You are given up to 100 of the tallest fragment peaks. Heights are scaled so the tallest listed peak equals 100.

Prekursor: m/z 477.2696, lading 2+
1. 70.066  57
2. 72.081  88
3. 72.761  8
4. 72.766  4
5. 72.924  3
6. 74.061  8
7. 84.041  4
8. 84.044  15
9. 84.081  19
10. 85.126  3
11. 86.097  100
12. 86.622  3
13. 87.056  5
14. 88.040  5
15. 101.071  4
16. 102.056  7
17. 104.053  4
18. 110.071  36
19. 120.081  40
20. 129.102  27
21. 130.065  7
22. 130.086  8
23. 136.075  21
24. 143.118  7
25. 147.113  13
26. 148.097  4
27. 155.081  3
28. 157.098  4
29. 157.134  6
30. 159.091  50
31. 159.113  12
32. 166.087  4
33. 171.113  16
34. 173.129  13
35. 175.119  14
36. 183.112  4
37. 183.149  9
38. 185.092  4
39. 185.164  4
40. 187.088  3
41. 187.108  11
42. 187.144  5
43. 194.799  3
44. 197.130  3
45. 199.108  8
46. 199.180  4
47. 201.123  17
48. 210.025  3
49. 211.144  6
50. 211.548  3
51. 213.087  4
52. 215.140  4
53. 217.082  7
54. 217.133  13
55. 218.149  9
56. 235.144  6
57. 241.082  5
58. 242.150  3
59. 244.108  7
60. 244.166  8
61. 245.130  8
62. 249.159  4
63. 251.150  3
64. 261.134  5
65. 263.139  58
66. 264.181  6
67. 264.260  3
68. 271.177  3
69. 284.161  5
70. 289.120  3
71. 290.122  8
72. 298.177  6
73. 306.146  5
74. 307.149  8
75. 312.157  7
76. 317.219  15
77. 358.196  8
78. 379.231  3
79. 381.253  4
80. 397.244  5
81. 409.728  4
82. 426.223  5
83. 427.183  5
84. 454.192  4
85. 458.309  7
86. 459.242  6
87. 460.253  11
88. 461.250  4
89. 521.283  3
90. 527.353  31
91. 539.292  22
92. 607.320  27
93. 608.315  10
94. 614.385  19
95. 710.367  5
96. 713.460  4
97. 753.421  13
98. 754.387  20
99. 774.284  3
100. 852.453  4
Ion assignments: imm P 70.066, imm V 72.081, a1 84.044, imm K-NH3 84.081, imm L/I 86.097, imm Q 101.071, imm E 102.056, y1-H2O 129.102, y1-NH3 130.086, y1 147.113, y2-NH3 201.123, a2 213.087, y2 218.149, b2 241.082, y5 2+ 264.181, internal VSP 284.161, internal SPI 298.177, a3 312.157, y3 317.219, internal VSPI 397.244, b4 427.183, y5 527.353, y6 614.385, y7 713.460
Peptide candidates:
1. (pyro)-QEVSPIVAK (prob. 0.99)
Chemical formula: C43H72N10O14; Calculated mass: 952.5229 Da; Intensity explained: 42%; Cleavages seen: 6 of 8; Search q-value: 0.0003; Order taken from the database: Q1-E2, P5-I6

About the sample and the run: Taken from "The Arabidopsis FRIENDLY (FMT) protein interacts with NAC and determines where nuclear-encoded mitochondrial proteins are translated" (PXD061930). Material from Arabidopsis thaliana was analysed. The sample: material: seedlings; time: 8 days growth, 6 h biotin labelling; medium: liquid medium; extract: streptavidin-purified biotinylated proteins, on-bead trypsin digest. The peptides come from proteins digested with trypsin. Tandem mass spectra were obtained on Q Exactive Plus.